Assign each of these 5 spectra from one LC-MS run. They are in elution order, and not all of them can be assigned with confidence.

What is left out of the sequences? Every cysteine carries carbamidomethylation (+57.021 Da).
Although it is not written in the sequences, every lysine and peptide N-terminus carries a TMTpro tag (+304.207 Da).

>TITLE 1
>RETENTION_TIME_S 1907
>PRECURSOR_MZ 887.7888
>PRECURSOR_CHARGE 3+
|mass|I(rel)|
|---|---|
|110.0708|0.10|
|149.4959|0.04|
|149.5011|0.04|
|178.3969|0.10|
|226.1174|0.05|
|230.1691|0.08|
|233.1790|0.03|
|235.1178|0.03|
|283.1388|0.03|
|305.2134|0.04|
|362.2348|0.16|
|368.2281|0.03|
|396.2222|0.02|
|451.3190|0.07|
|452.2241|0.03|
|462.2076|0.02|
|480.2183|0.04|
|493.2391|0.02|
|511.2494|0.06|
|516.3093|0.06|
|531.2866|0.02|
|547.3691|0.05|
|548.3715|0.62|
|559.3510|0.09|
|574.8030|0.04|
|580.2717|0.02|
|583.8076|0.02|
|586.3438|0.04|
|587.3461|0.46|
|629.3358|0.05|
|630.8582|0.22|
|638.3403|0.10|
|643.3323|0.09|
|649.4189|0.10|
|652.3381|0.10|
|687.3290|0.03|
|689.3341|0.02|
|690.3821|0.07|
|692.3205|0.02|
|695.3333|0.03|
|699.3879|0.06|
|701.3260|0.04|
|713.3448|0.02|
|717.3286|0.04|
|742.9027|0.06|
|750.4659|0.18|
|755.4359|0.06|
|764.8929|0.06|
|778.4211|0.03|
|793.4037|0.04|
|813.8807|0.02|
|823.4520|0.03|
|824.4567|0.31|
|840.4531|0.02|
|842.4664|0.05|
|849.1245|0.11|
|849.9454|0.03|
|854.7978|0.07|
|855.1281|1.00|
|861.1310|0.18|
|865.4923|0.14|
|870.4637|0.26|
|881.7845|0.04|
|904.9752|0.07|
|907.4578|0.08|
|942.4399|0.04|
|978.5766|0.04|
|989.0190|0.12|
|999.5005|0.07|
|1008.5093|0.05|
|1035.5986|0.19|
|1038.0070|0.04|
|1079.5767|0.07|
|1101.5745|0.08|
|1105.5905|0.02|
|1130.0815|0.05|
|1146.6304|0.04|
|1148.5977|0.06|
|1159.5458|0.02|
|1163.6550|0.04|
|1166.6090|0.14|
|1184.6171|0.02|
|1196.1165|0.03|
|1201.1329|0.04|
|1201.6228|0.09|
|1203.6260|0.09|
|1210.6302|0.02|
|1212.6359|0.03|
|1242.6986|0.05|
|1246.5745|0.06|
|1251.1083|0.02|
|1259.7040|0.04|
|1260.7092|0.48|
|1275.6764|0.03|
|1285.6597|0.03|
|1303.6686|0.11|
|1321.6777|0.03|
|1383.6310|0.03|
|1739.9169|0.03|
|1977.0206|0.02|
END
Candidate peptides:
1. GPGAPAS[Phospho]PSASHPQGLDTTPK, probability 0.98
Matched intensity: 75% | Source protein: Rho GTPase-activating protein 4 (ARHGAP4, P98171) | Protein positions: 924-944 | Order not shown by the fragments: P2-G3, P5-A6, P8-S9
Interpreted peaks:
m/z 855.1281: parent-H3PO4³⁺
m/z 548.3715: y2
m/z 1260.7092: y9
m/z 587.3461: b4
m/z 824.4567: b7-H3PO4
m/z 870.4637: y14²⁺
m/z 630.8582: y9²⁺
m/z 1035.5986: y7
m/z 750.4659: y4
m/z 362.2348: b1
m/z 1166.6090: b11-H3PO4
m/z 865.4923: y5
m/z 989.0190: y17-H3PO4²⁺
m/z 1303.6686: b12-H3PO4
m/z 110.0708: imm(H)
m/z 649.4189: y3
m/z 652.3381: b12-H3PO4²⁺
m/z 559.3510: a4
m/z 1101.5745: y20-H3PO4²⁺
m/z 907.4578: b17-H3PO4²⁺
m/z 690.3821: y10-H2O²⁺
m/z 904.9752: y15-H3PO4²⁺
m/z 451.3190: y1
m/z 1079.5767: b10-H3PO4
m/z 516.3093: b3
m/z 764.8929: b14-H3PO4²⁺
m/z 511.2494: int. PQGLD
m/z 699.3879: y10²⁺
m/z 755.4359: b6
m/z 742.9027: y11²⁺
m/z 1246.5745: b11-H2O
m/z 226.1174: int. PQ
m/z 1008.5093: b19-H3PO4²⁺
m/z 1242.6986: y9-H2O
m/z 1163.6550: y8
m/z 1146.6304: y8-NH3
m/z 305.2134: cleaved tag
m/z 793.4037: b15-H3PO4²⁺
m/z 978.5766: y6
m/z 701.3260: b12²⁺
m/z 881.7845: parent-H2O³⁺
m/z 480.2183: int. PSASH
m/z 1038.0070: y17²⁺
m/z 849.9454: b16-H3PO4²⁺
m/z 1739.9169: y14
m/z 283.1388: int. PQG
m/z 778.4211: y12²⁺
m/z 1383.6310: b12-H2O
m/z 235.1178: int. HP
m/z 1159.5458: b10-H2O
m/z 692.3205: b12-H2O²⁺
m/z 1977.0206: y17-H3PO4
m/z 813.8807: b14²⁺
m/z 396.2222: int. PQGL

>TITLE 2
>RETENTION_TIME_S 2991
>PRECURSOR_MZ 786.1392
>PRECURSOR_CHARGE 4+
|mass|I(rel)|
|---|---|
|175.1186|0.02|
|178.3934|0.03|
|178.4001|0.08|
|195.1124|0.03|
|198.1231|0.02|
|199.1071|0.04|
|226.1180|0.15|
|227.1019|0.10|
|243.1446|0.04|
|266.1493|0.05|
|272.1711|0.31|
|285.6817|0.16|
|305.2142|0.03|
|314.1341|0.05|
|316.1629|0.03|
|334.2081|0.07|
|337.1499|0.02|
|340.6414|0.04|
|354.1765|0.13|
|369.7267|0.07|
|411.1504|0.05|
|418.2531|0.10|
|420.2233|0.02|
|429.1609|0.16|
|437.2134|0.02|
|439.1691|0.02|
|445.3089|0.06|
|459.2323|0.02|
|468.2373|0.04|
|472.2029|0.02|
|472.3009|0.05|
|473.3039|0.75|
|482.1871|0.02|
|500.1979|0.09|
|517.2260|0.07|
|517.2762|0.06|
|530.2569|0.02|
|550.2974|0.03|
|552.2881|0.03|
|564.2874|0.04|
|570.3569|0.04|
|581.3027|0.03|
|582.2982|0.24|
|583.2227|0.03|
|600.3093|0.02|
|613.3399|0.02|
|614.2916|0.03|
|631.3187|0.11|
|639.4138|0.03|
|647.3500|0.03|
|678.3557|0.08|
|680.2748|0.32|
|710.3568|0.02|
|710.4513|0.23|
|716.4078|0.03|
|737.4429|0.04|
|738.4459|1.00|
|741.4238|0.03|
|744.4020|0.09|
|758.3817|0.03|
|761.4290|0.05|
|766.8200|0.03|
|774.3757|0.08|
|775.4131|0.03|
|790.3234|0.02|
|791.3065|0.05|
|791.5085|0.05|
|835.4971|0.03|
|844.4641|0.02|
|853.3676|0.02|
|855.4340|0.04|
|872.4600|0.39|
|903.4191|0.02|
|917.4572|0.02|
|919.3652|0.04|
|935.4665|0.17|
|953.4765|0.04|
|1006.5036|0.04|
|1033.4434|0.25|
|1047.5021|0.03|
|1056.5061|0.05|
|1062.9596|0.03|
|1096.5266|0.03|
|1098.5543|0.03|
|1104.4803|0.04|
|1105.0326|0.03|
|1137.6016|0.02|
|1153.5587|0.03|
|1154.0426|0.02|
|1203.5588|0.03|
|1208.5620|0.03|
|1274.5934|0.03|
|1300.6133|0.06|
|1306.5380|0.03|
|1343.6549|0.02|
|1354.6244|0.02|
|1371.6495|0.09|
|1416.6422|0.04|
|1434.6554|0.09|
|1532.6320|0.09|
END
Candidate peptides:
1. PAPPAPPPPQNLQPESDAPQQPGSS[Phospho]PR, probability 0.95
Matched intensity: 69% | Source protein: Nuclear receptor corepressor 2 (NCOR2, Q9Y618) | Protein positions: 994-1020 | Order not shown by the fragments: P1-A2, P4-A5, P7-Q13, P14-E15, S16-D17, P19-Q21, G23-S24
Interpreted peaks:
m/z 738.4459: b5
m/z 473.3039: b2
m/z 680.2748: y6
m/z 272.1711: y2
m/z 1033.4434: y9
m/z 582.2982: y6-H3PO4
m/z 710.4513: a5
m/z 935.4665: y9-H3PO4
m/z 429.1609: int. PESD
m/z 226.1180: int. PQ
m/z 354.1765: int. PQQ
m/z 631.3187: int. PPPPQN
m/z 227.1019: int. PE
m/z 1434.6554: y14-H3PO4
m/z 500.1979: int. PESDA
m/z 1532.6320: y14
m/z 678.3557: int. PPQNLQ
m/z 517.2260: y9²⁺
m/z 445.3089: a2
m/z 517.2762: int. PPPPQ
m/z 791.3065: y7-NH3
m/z 266.1493: int. APP
m/z 314.1341: int. PES
m/z 1056.5061: y20-H3PO4²⁺
m/z 570.3569: b3
m/z 199.1071: int. PE-CO
m/z 340.6414: y6²⁺
m/z 1104.4803: y10
m/z 919.3652: y8-NH3
m/z 1006.5036: y10-H3PO4
m/z 468.2373: y9-H3PO4²⁺
m/z 1105.0326: y21-H3PO4²⁺
m/z 647.3500: int. PPPQNL
m/z 550.2974: int. PPQNL
m/z 1208.5620: y12-H3PO4
m/z 1306.5380: y12
m/z 583.2227: y5
m/z 305.2142: cleaved tag
m/z 1153.5587: y22-H3PO4²⁺
m/z 766.8200: y14²⁺
m/z 835.4971: b6
m/z 195.1124: int. PP
m/z 581.3027: int. PQNLQ
m/z 437.2134: int. PPQN
m/z 790.3234: y7-H2O
m/z 710.3568: y7-H3PO4
m/z 439.1691: y3
m/z 175.1186: y1
m/z 198.1231: int. PQ-CO
m/z 420.2233: int. PPPQ

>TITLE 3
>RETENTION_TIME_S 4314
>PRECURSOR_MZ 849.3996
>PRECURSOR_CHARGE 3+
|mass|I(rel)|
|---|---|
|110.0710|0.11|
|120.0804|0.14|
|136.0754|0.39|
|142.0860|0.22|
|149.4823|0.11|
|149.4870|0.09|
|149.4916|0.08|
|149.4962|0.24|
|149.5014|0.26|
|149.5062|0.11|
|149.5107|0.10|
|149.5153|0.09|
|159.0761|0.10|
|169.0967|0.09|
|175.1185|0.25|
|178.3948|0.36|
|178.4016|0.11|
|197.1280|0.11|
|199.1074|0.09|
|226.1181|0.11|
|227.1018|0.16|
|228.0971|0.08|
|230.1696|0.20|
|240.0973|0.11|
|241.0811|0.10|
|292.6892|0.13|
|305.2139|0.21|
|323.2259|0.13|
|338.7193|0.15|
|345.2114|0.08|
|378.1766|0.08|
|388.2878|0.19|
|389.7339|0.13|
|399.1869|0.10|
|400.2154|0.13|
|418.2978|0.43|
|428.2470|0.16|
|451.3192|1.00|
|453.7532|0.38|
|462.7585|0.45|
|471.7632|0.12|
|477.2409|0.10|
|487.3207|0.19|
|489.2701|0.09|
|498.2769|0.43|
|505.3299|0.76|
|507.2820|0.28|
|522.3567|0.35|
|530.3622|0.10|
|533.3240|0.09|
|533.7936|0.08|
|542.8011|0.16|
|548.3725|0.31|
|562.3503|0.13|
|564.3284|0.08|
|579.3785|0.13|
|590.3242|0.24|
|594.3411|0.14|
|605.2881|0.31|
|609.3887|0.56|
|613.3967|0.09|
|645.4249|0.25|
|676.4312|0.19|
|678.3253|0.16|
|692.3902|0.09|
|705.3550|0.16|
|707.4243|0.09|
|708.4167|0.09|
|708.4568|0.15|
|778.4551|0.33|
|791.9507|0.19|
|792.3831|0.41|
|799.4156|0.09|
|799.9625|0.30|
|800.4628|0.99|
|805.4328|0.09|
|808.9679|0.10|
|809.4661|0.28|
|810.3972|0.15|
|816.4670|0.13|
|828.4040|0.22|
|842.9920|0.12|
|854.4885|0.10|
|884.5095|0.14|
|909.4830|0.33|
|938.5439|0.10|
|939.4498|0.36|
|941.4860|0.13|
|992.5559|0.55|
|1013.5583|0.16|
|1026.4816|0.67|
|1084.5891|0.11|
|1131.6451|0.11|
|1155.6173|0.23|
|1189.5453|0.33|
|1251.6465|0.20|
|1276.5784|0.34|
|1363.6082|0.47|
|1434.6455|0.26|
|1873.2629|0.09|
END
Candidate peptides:
1. LSPPS[Phospho]SSAASSYSFSDLNSTR at M+1, probability 0.45
2. LSPPSS[Phospho]SAASSYSFSDLNSTR at M+1, probability 0.40
3. LS[Phospho]PPSSSAASSYSFSDLNSTR at M+1, probability 0.10
Source protein: Emerin (EMD, P50402) | Protein positions: 48-68
Interpreted peaks for the first candidate:
m/z 505.3299: b2
m/z 1026.4816: y9
m/z 1363.6082: y12
m/z 418.2978: b1
m/z 792.3831: y7
m/z 136.0754: imm(Y)
m/z 939.4498: y8
m/z 1276.5784: y11
m/z 1189.5453: y10
m/z 1434.6455: y13
m/z 175.1185: y1
m/z 590.3242: y5
m/z 305.2139: cleaved tag
m/z 487.3207: b2-H2O
m/z 705.3550: y6
m/z 1013.5583: b8-H3PO4
m/z 120.0804: imm(F)
m/z 1084.5891: b9-H3PO4
m/z 477.2409: y4

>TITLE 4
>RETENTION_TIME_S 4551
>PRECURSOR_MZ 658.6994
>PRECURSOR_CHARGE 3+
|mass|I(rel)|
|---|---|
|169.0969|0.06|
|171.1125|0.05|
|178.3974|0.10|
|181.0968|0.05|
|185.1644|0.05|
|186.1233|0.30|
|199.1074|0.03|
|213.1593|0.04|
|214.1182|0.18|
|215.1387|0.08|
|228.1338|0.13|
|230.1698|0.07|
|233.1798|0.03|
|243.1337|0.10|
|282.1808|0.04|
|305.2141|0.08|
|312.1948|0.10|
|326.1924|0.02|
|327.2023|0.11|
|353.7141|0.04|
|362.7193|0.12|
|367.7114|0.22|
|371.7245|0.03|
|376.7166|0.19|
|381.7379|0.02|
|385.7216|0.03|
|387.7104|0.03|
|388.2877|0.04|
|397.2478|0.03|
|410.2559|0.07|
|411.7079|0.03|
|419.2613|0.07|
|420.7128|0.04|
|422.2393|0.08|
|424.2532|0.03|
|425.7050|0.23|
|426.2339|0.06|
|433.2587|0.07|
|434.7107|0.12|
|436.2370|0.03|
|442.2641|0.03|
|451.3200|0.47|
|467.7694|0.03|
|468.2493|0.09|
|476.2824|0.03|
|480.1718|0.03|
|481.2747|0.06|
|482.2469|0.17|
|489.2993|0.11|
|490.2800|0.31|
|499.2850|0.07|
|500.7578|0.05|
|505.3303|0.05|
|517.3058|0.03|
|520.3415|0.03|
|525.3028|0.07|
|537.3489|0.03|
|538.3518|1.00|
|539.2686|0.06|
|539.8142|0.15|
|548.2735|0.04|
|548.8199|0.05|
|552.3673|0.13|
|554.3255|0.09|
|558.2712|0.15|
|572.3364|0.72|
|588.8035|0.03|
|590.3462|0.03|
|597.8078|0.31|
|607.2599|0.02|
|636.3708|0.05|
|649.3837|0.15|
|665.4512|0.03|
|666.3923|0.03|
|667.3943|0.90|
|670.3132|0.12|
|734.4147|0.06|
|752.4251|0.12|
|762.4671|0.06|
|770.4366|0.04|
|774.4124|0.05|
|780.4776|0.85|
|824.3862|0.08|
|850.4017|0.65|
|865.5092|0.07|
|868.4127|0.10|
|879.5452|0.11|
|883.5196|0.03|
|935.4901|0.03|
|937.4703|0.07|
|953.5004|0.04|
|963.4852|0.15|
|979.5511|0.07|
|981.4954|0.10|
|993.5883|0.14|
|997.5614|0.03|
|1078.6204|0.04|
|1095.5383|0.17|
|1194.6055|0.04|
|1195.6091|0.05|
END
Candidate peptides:
1. PST[Phospho]PTINVLESK, probability 0.95
Matched intensity: 62% | Source protein: Histone-lysine N-methyltransferase EZH2 (EZH2, Q15910) | Protein positions: 365-376 | Order not shown by the fragments: P1-S2, P4-T5
Interpreted peaks:
m/z 538.3518: y2
m/z 667.3943: y3
m/z 780.4776: y4
m/z 572.3364: b3-H3PO4
m/z 850.4017: b5-H2O
m/z 451.3200: y1
m/z 186.1233: int. NV-CO
m/z 214.1182: int. NV
m/z 1095.5383: b7
m/z 649.3837: y3-H2O
m/z 963.4852: b6-H2O
m/z 993.5883: y6
m/z 228.1338: int. IN
m/z 670.3132: b3
m/z 489.2993: b2
m/z 327.2023: int. INV
m/z 879.5452: y5
m/z 243.1337: int. LE
m/z 868.4127: b5
m/z 981.4954: b6
m/z 305.2141: cleaved tag
m/z 215.1387: int. TI
m/z 525.3028: int. PTINV
m/z 762.4671: y4-H2O
m/z 426.2339: int. PTIN
m/z 1195.6091: b8 13C
m/z 181.0968: int. PT-H2O
m/z 185.1644: int. VL-CO
m/z 171.1125: int. PT-CO
m/z 953.5004: a6
m/z 770.4366: b5-H3PO4
m/z 1194.6055: b8
m/z 213.1593: int. VL
m/z 199.1074: int. PT
m/z 883.5196: b6-H3PO4
m/z 997.5614: b7-H3PO4
m/z 520.3415: y2-H2O
m/z 381.7379: y4-H2O²⁺

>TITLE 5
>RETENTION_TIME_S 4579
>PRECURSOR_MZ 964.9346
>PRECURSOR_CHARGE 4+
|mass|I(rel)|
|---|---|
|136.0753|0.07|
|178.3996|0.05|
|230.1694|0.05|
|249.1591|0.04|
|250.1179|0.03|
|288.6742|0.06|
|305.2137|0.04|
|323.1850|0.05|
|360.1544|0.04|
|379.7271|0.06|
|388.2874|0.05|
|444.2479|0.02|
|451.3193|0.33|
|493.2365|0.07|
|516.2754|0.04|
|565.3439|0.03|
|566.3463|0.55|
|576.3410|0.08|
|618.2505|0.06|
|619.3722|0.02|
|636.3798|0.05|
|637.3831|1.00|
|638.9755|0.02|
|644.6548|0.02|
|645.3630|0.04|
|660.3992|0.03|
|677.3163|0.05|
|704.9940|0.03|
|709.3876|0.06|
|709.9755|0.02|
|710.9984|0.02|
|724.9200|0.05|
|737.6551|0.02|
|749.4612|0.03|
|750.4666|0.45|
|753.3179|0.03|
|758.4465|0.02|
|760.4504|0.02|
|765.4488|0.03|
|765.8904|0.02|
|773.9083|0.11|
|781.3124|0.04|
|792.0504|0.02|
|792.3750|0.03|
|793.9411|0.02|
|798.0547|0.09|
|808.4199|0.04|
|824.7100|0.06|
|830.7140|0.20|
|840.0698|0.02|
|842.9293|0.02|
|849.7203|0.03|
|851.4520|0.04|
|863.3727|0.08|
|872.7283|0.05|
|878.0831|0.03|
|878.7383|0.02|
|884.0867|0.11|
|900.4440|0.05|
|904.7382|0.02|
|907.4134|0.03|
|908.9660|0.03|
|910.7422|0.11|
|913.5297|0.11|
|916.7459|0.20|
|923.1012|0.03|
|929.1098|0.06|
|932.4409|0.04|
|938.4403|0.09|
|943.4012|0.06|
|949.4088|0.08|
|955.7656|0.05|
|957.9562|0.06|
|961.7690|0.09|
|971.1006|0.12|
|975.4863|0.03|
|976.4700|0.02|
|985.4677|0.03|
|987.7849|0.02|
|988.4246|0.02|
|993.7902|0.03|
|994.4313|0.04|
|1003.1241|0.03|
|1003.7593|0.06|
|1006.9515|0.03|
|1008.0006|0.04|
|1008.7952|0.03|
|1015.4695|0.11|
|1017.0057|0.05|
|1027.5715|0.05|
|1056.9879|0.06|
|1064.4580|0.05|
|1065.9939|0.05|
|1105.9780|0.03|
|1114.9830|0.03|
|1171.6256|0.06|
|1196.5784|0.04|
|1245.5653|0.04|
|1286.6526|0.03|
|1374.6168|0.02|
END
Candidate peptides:
1. RDS[Phospho]LEKES[Phospho]S[Phospho]DDDTPFDGSNYLADK, probability 0.95
Matched intensity: 53% | Source protein: C-myc promoter-binding protein (DENND4A, Q7Z401) | Protein positions: 1091-1114 | Order not shown by the fragments: R1-D2, S3-E5, S8-T13, P14-F15, G17-S18
Interpreted peaks:
m/z 637.3831: y3
m/z 566.3463: y2
m/z 750.4666: y4
m/z 451.3193: y1
m/z 773.9083: b7²⁺
m/z 913.5297: y5
m/z 576.3410: b2
m/z 136.0753: imm(Y)
m/z 493.2365: b5²⁺
m/z 288.6742: b2²⁺
m/z 709.3876: b6²⁺
m/z 1171.6256: y8
m/z 379.7271: b4-H3PO4²⁺
m/z 618.2505: int. PFDGSN
m/z 1064.4580: b12-H3PO4²⁺
m/z 1027.5715: y6
m/z 724.9200: b7-H3PO4²⁺
m/z 323.1850: b3-H3PO4²⁺
m/z 305.2137: cleaved tag
m/z 808.4199: b8-H3PO4²⁺
m/z 360.1544: int. PFD
m/z 516.2754: b7³⁺
m/z 645.3630: b3-H3PO4
m/z 660.3992: b6-H3PO4²⁺
m/z 1006.9515: b11-H3PO4²⁺
m/z 1286.6526: y9
m/z 985.4677: b5
m/z 1114.9830: b13-H3PO4²⁺
m/z 758.4465: b4-H3PO4
m/z 444.2479: b5-H3PO4²⁺
m/z 619.3722: y3-H2O
m/z 765.8904: y11²⁺

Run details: The origin of the sample is Homo sapiens. Urea lysis, reduction/alkylation, LysC/trypsin digestion, TMTpro-18plex labelling, Fe-NTA phosphopeptide enrichment (mini-phos), StageTip desalting; nanoLC on Accucore C18 column, Orbitrap Fusion Lumos with FAIMSpro, high-resolution MS2. Protein digestion was performed with trypsin. Instrument: Orbitrap Fusion Lumos, HCD.